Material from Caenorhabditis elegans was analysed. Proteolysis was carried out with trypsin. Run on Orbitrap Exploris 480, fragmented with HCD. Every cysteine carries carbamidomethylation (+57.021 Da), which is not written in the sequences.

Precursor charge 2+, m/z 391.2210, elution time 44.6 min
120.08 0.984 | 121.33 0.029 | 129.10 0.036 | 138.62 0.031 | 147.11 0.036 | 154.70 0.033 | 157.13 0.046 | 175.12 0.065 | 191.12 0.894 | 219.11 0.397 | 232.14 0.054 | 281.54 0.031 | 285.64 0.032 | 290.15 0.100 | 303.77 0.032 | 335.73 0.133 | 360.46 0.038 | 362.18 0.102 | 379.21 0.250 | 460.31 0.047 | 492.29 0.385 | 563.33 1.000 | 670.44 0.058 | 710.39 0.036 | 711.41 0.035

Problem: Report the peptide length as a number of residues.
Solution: Its length is 7 residues.

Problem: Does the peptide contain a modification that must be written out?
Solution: No modifications to list.

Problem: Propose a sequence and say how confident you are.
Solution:
- AFALFGR (99%)

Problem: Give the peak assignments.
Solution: 563.33 (y5), 120.08 (immonium F), 191.12 (a2), 219.11 (b2), 492.29 (y4), 379.21 (y3), 362.18 (y3-NH3), 290.15 (b3), 175.12 (y1), 232.14 (y2), 710.39 (y6)

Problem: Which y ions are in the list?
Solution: y1, y2, y3, y4, y5 and y6.